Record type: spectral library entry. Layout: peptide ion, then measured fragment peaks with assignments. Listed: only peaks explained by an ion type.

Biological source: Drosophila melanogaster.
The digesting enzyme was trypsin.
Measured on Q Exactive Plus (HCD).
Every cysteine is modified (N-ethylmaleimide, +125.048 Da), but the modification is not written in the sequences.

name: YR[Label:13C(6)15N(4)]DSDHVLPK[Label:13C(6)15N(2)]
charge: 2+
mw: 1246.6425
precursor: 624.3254
peak_mz: [110.072, 136.076, 137.117, 155.127, 234.169, 252.180, 322.115, 340.125, 365.265, 392.666, 442.201, 498.742, 601.393, 647.266, 784.323, 855.402, 883.394, 968.484, 996.477]
y: [22, 3, 17, 16, 18, 100, 5, 22, 13, 18, 21, 10, 4, 15, 7, 4, 15, 10, 63]
label: ["imm(H)", "imm(Y)", "y(1)-H2O", "y(1)", "y(2)-H2O", "y(2)", "int. SDH-H2O", "int. SDH", "y(3)", "b(6)^2", "b(7)^2", "b(8)^2", "y(5)", "b(5)", "b(6)", "a(7)", "b(7)", "a(8)", "b(8)"]
Probability: 85%

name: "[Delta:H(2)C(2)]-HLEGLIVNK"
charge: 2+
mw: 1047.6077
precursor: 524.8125
peak_mz: [84.045, 84.081, 86.097, 87.056, 102.055, 110.072, 129.102, 130.086, 136.087, 147.113, 164.082, 243.145, 244.129, 249.171, 261.156, 277.166, 360.224, 406.208, 463.231, 516.301, 576.314, 661.403, 689.398, 772.458, 788.466, 885.540, 902.511]
y: [13, 13, 100, 7, 8, 18, 46, 7, 9, 23, 19, 3, 10, 4, 25, 15, 9, 6, 3, 5, 18, 4, 27, 9, 12, 6, 5]
label: ["imm(E-H2O)", "imm(K-NH3)", "imm(L/I)", "imm(N)", "imm(E)", "imm(H)", "y(1)-H2O", "y(1)-NH3", "a(1)", "y(1)", "b(1)", "y(2)-H2O", "y(2)-NH3", "a(2)", "y(2)", "b(2)", "y(3)", "b(3)", "b(4)", "precursor-NH3^2", "b(5)", "a(6)", "b(6)", "y(7)", "b(7)", "y(8)", "b(8)"]
Probability: 85%